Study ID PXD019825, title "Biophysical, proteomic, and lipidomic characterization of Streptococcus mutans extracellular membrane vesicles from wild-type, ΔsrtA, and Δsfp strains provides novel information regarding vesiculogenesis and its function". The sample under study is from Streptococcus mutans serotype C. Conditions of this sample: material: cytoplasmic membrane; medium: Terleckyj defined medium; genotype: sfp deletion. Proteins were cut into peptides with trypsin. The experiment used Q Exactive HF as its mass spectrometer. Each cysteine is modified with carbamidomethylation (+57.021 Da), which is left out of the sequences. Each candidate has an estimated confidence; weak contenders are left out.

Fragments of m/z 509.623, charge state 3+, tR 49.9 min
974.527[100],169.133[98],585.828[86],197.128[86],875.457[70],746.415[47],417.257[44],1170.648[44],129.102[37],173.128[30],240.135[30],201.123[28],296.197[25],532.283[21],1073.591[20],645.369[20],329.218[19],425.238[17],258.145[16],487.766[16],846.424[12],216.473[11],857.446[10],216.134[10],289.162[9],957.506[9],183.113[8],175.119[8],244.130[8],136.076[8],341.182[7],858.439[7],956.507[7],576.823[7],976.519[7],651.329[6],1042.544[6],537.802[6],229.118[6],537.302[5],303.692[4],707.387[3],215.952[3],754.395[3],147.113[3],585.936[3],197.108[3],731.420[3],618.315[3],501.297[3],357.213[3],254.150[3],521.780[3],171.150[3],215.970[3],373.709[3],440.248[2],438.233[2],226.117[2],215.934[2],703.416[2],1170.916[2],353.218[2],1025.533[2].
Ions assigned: 129.102 y1-H2O | 147.113 y1 | 169.133 int(VP-CO) | 173.128 a2 | 183.113 b2-H2O | 197.128 int(VP) | 201.123 b2 | 226.117 int(SGV-H2O) | 229.118 int(VE) | 240.135 b3-H2O | 244.130 int(SGV) | 254.150 int(GVP) | 258.145 b3 | 296.197 int(VPV) | 329.218 a4 | 341.182 int(SGVP) | 353.218 int(GVPV) | 357.213 b4 | 373.709 y6^2 | 417.257 y3 | 425.238 int(PVVE) | 438.233 y7^2 | 487.766 y8^2 | 532.283 y4 | 537.302 y9^2 | 537.802 y9^2+i | 576.823 y10-H2O^2 | 585.828 y10^2 | 645.369 y5 | 707.387 y13^2 | 746.415 y6 | 857.446 y7-H2O | 858.439 y7-NH3 | 875.457 y7 | 956.507 y8-H2O | 957.506 y8-NH3 | 974.527 y8 | 1073.591 y9 | 1170.648 y10
Candidates, best first:
1) ISGVPVVETLDNRK (99%)
Elemental formula: C66H115N19O22 | Monoisotopic mass: 1525.8464 Da | Share of listed intensity explained: 89% | Taxon: Streptococcus mutans